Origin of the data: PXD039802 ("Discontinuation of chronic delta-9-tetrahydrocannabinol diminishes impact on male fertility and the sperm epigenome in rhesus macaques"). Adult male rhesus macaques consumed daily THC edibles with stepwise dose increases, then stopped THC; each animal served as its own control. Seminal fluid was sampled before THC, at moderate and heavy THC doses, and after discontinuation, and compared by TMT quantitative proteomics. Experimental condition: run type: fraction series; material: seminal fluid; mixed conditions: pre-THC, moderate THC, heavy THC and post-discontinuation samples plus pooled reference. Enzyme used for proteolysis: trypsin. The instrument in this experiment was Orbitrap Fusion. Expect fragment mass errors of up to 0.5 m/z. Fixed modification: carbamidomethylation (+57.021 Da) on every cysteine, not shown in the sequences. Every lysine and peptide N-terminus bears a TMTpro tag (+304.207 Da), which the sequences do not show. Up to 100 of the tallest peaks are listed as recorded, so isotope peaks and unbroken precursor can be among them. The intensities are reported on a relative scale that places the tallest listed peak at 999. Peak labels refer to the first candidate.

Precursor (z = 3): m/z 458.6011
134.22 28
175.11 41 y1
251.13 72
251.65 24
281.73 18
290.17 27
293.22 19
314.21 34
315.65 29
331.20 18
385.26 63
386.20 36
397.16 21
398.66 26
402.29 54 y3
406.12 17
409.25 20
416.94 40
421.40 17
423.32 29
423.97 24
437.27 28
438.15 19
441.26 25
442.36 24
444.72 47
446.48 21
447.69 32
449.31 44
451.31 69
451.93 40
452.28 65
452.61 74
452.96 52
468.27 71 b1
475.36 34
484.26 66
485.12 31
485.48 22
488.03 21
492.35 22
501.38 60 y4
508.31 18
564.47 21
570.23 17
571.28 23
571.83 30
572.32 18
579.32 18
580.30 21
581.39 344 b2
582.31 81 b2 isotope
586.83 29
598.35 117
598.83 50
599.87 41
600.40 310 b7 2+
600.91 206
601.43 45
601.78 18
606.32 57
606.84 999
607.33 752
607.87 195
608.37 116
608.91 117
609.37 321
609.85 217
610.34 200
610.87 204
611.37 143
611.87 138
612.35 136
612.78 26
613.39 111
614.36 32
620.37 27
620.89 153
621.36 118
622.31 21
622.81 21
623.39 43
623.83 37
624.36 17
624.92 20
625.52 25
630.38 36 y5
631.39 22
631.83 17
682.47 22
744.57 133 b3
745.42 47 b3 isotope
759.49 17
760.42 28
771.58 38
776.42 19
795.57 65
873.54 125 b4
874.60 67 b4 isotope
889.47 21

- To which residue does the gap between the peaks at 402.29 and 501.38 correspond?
  The spacing of 99.09 matches valine (V), whose residue mass is 99.07.

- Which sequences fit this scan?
  YLYEVARR (confident, 99%)

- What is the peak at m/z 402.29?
  m/z 402.29, ion y3, the last 3 residues (ARR), charge 1+.

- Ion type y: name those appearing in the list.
  y1, y3, y4 and y5.

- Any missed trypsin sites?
  Cleavage was missed after R7, for a total of 1.